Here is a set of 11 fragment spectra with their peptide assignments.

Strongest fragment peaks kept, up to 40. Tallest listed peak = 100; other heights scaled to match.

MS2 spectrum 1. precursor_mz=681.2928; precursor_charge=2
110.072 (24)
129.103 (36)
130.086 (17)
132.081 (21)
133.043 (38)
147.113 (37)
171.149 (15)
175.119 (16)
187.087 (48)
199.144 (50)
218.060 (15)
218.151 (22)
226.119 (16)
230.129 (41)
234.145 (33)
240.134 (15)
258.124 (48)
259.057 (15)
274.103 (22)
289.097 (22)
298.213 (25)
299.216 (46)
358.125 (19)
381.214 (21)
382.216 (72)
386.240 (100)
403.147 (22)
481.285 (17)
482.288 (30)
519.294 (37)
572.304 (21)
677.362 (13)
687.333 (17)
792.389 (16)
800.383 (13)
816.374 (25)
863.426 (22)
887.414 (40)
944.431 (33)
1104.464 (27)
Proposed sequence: AWC(+57.02)GAEDGEPAAK
Assignment confidence: very high
Modified residues: carbamidomethylation on C3
Error: -0.5 ppm
Share of listed intensity explained: 46%
Cleavages seen: 9 of 12
Precursor neutral mass: 1360.571 Da
Residues whose order the peaks leave open: A1-W2, G8-E9, P10-A11
Assignments: 129.103: y1-H2O | 130.086: y1-NH3 | 133.043: imm(C(cam)) | 147.113: y1 | 218.151: y2 | 230.129: a2 | 240.134: PAA internal | 258.124: b2 | 289.097: C(+57.02)GA internal | 386.240: y4 | 572.304: y6 | 687.333: y7 | 816.374: y8 | 887.414: y9 | 944.431: y10 | 1104.464: y11

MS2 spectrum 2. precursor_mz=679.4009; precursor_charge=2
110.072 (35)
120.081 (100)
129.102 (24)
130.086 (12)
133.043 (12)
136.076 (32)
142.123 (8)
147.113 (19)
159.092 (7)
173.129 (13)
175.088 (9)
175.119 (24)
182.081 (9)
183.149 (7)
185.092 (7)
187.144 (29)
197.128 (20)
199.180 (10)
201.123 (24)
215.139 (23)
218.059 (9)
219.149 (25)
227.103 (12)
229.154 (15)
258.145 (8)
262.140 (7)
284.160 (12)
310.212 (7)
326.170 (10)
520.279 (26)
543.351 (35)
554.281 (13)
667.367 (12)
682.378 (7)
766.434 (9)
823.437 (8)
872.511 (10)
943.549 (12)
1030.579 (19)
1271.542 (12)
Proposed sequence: LTLSADTLPSVLK
Assignment confidence: very high
Modified residues: none
Error: +0.6 ppm
Share of listed intensity explained: 32%
Cleavages seen: 6 of 12
Precursor neutral mass: 1356.787 Da
Residues whose order the peaks leave open: L1-T2, D6-L8, P9-L12
Assignments: 129.102: y1-H2O | 130.086: y1-NH3 | 147.113: y1 | 187.144: a2 | 197.128: b2-H2O | 215.139: b2 | 284.160: PSV internal | 310.212: b3-H2O | 543.351: y5 | 872.511: y8 | 943.549: y9 | 1030.579: y10

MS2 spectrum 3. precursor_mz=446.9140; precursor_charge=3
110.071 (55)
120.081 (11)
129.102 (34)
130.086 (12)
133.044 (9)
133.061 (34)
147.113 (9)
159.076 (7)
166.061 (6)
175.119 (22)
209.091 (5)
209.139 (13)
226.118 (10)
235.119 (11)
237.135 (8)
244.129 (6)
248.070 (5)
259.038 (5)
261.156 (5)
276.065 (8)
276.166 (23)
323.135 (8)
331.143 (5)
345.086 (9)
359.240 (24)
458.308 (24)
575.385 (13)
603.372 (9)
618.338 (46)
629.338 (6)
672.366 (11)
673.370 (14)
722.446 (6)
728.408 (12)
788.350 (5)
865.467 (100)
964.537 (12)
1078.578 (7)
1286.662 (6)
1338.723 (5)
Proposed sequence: HVRPLFDVNNK
Assignment confidence: very high
Modified residues: none
Error: -0.2 ppm
Share of listed intensity explained: 46%
Cleavages seen: 6 of 10
Precursor neutral mass: 1337.720 Da
Residues whose order the peaks leave open: H1-V2, R3-L5, F6-D7
Assignments: 110.071: imm(H) | 120.081: imm(F) | 129.102: y1-H2O | 130.086: y1-NH3 | 147.113: y1 | 209.139: a2 | 237.135: b2 | 244.129: y2-NH3 | 261.156: y2 | 603.372: b5 | 865.467: b7 | 964.537: b8 | 1078.578: b9 | 1338.723: p

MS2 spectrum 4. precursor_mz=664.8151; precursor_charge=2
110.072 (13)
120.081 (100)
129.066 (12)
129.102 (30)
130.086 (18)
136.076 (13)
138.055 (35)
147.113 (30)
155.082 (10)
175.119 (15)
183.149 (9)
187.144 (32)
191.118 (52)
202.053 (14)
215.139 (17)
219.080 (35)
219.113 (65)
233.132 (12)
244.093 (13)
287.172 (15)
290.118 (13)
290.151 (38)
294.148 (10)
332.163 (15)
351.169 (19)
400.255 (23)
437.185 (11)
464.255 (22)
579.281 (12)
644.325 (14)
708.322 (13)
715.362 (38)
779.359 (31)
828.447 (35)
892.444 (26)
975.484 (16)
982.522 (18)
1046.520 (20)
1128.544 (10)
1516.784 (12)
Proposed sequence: FAAM(+15.99)LAEDLGM(+15.99)K
Assignment confidence: very high
Modified residues: oxidation on M4 and oxidation on M11
Error: +0.3 ppm
Share of listed intensity explained: 75%
Cleavages seen: 10 of 11
Precursor neutral mass: 1327.616 Da
Residues whose order the peaks leave open: F1-A2
Assignments: 120.081: imm(F) | 129.102: y1-H2O | 130.086: y1-NH3 | 147.113: y1 | 191.118: a2 | 219.080: AM(+15.99) internal | 219.113: b2 | 287.172: y3-CH4SO | 290.118: AAM(+15.99) internal | 290.151: b3 | 294.148: y2 | 332.163: AM(+15.99)L internal | 351.169: y3 | 400.255: y4-CH4SO | 437.185: b4 | 464.255: y4 | 579.281: y5 | 644.325: y6-CH4SO | 708.322: y6 | 715.362: y7-CH4SO | 779.359: y7 | 828.447: y8-CH4SO | 892.444: y8 | 975.484: y9-CH4SO | 1046.520: y10-CH4SO

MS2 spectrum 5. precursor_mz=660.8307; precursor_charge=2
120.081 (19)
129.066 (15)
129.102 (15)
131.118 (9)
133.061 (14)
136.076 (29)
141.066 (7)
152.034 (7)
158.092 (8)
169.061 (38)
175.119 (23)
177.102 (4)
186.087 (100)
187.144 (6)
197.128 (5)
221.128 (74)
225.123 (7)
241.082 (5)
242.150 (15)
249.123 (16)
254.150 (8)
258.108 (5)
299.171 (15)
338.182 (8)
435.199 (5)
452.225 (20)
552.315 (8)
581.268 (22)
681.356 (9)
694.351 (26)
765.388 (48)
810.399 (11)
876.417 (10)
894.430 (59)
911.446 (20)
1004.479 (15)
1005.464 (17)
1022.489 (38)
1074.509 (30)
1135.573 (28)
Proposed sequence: GQLQEALENYR
Assignment confidence: very high
Modified residues: none
Error: -0.1 ppm
Share of listed intensity explained: 65%
Cleavages seen: 9 of 10
Precursor neutral mass: 1319.647 Da
Residues whose order the peaks leave open: G1-Q2
Assignments: 136.076: imm(Y) | 158.092: a2 | 169.061: b2-NH3 | 175.119: y1 | 186.087: b2 | 242.150: QL internal | 258.108: QE internal | 299.171: b3 | 338.182: y2 | 435.199: y3-NH3 | 452.225: y3 | 581.268: y4 | 694.351: y5 | 765.388: y6 | 876.417: y7-H2O | 894.430: y7 | 1004.479: y8-H2O | 1005.464: y8-NH3 | 1022.489: y8 | 1135.573: y9

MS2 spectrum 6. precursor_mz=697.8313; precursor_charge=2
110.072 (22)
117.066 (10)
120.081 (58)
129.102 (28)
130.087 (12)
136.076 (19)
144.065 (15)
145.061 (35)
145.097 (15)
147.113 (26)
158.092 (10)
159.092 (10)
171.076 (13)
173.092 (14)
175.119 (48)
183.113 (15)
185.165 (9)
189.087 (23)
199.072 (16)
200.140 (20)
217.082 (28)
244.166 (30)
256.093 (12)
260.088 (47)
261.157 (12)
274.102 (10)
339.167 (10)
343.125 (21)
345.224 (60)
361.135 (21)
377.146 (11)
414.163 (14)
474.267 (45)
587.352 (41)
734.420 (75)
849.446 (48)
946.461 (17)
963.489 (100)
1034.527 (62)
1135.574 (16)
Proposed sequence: SGDTANDFIEGLR
Assignment confidence: very high
Modified residues: none
Error: +0.5 ppm
Share of listed intensity explained: 78%
Cleavages seen: 10 of 12
Precursor neutral mass: 1393.648 Da
Residues whose order the peaks leave open: S1-G2, G11-L12
Assignments: 117.066: a2 | 120.081: imm(F) | 145.061: b2 | 145.097: TA-CO internal | 158.092: y1-NH3 | 173.092: TA internal | 175.119: y1 | 189.087: DT-CO internal | 199.072: DT-H2O internal | 217.082: DT internal | 256.093: GDT-H2O internal | 260.088: b3 | 274.102: GDT internal | 343.125: b4-H2O | 345.224: y3 | 361.135: b4 | 377.146: NDF internal | 414.163: b5-H2O | 474.267: y4 | 587.352: y5 | 734.420: y6 | 849.446: y7 | 946.461: y8-NH3 | 963.489: y8 | 1034.527: y9 | 1135.574: y10

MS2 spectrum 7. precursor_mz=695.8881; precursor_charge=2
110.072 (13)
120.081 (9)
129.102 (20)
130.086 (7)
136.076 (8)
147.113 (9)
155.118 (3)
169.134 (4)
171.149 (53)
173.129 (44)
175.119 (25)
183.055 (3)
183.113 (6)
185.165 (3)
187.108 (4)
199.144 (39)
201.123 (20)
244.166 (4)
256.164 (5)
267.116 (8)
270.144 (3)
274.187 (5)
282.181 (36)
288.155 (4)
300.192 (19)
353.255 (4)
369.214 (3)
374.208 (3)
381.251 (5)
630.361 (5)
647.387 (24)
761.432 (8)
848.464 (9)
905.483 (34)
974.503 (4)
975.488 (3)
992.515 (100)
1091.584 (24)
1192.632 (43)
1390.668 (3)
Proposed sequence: VVTVSGSNPYLVR
Assignment confidence: very high
Modified residues: none
Error: +0.0 ppm
Share of listed intensity explained: 84%
Cleavages seen: 9 of 12
Precursor neutral mass: 1389.762 Da
Residues whose order the peaks leave open: P9-L11
Assignments: 136.076: imm(Y) | 171.149: a2 | 173.129: VT-CO internal | 175.119: y1 | 183.113: VT-H2O internal | 187.108: VS internal | 199.144: b2 | 201.123: VT internal | 270.144: TVS-H2O internal | 274.187: y2 | 282.181: b3-H2O | 288.155: TVS internal | 300.192: b3 | 374.208: PYL internal | 381.251: b4-H2O | 630.361: y5-NH3 | 647.387: y5 | 761.432: y6 | 848.464: y7 | 905.483: y8 | 974.503: y9-H2O | 975.488: y9-NH3 | 992.515: y9 | 1091.584: y10 | 1192.632: y11

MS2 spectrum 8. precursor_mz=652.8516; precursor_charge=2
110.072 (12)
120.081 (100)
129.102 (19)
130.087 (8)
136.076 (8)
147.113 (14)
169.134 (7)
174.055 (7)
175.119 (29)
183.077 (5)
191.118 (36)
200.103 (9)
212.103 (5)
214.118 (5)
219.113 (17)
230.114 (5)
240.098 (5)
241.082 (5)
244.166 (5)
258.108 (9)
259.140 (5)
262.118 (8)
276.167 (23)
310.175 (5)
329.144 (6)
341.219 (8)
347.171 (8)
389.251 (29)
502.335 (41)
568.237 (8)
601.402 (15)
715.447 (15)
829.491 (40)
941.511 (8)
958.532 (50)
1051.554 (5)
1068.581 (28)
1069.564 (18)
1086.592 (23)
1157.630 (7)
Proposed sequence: FAQENNVLLTR
Assignment confidence: very high
Modified residues: none
Error: +0.2 ppm
Share of listed intensity explained: 80%
Cleavages seen: 10 of 10
Precursor neutral mass: 1303.689 Da
Residues whose order the peaks leave open: none
Assignments: 120.081: imm(F) | 175.119: y1 | 191.118: a2 | 200.103: AQ internal | 214.118: NV internal | 219.113: b2 | 230.114: QE-CO internal | 240.098: QE-H2O internal | 258.108: QE internal | 259.140: y2-NH3 | 276.167: y2 | 329.144: AQE internal | 347.171: b3 | 389.251: y3 | 502.335: y4 | 601.402: y5 | 715.447: y6 | 829.491: y7 | 941.511: y8-NH3 | 958.532: y8 | 1068.581: y9-H2O | 1069.564: y9-NH3 | 1086.592: y9 | 1157.630: y10

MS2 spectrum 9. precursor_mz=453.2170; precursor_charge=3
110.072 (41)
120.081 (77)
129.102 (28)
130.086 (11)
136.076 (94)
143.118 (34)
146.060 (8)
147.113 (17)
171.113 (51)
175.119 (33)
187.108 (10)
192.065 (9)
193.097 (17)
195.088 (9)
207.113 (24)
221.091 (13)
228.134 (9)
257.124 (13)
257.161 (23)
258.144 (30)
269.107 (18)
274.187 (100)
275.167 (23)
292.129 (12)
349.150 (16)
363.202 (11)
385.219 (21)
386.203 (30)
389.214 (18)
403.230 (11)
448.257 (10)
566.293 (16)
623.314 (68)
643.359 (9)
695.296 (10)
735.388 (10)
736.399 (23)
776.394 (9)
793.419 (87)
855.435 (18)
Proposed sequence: AYMHGYFVDVR
Assignment confidence: high
Modified residues: none
Error: +0.5 ppm
Share of listed intensity explained: 40%
Cleavages seen: 4 of 10
Precursor neutral mass: 1356.629 Da
Residues whose order the peaks leave open: A1-H4, G5-V8
Assignments: 110.072: imm(H) | 120.081: imm(F) | 136.076: imm(Y) | 175.119: y1 | 207.113: a2 | 257.161: y2-NH3 | 274.187: y2 | 389.214: y3 | 855.435: y7

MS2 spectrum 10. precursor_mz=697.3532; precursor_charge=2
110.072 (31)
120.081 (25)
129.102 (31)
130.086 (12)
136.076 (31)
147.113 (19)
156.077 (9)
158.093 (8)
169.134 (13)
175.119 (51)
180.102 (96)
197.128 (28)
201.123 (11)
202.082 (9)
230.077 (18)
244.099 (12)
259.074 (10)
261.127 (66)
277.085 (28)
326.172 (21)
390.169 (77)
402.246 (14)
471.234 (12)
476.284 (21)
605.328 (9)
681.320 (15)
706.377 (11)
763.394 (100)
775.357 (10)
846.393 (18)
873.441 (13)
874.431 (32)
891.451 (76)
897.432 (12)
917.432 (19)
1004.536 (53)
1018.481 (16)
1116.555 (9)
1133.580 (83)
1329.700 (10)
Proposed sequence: IM(+15.99)ELQGTETSLR
Assignment confidence: very high
Modified residues: oxidation on M2
Error: -0.0 ppm
Share of listed intensity explained: 62%
Cleavages seen: 8 of 11
Precursor neutral mass: 1392.692 Da
Residues whose order the peaks leave open: I1-M2, T9-L11
Assignments: 158.093: y1-NH3 | 175.119: y1 | 197.128: b2-CH4SO | 201.123: SL internal | 259.074: M(+15.99)E-H2O internal | 261.127: b2 | 277.085: M(+15.99)E internal | 326.172: b3-CH4SO | 390.169: b3 | 476.284: y4 | 605.328: y5 | 706.377: y6 | 763.394: y7 | 873.441: y8-H2O | 874.431: y8-NH3 | 891.451: y8 | 1004.536: y9 | 1116.555: y10-NH3 | 1133.580: y10

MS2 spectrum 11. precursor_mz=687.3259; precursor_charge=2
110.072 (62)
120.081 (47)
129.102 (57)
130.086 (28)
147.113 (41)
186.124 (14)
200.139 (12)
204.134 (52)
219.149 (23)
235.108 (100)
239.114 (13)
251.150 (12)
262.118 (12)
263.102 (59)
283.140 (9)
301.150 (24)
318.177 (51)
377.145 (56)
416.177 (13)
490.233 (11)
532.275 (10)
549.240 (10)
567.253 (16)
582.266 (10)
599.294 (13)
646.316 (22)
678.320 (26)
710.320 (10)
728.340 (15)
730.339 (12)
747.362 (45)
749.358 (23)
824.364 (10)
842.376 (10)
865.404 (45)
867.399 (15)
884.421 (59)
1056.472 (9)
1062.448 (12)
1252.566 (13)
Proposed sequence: DFNLHTNVDNGK
Assignment confidence: very high
Modified residues: none
Error: +0.1 ppm
Share of listed intensity explained: 83%
Cleavages seen: 9 of 11
Precursor neutral mass: 1372.637 Da
Residues whose order the peaks leave open: D1-F2, V8-D9
Assignments: 110.072: imm(H) | 120.081: imm(F) | 129.102: y1-H2O | 130.086: y1-NH3 | 147.113: y1 | 186.124: y2-H2O | 204.134: y2 | 235.108: a2 | 239.114: HT internal | 251.150: LH internal | 262.118: FN internal | 263.102: b2 | 301.150: y3-NH3 | 318.177: y3 | 377.145: b3 | 416.177: y4-NH3 | 490.233: b4 | 532.275: y5 | 646.316: y6 | 678.320: p-H2O++ | 710.320: b6-H2O | 728.340: b6 | 730.339: y7-NH3 | 747.362: y7 | 824.364: b7-H2O | 842.376: b7 | 867.399: y8-NH3 | 884.421: y8 | 1056.472: b9

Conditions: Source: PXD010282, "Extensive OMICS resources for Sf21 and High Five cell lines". Organisms in this study: Spodoptera frugiperda and Trichoplusia ni. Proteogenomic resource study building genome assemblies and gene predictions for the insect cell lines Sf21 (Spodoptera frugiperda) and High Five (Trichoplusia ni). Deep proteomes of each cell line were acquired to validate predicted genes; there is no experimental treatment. For digestion, trypsin was used. Charge deconvolution was applied to those fragments whose charge was readable.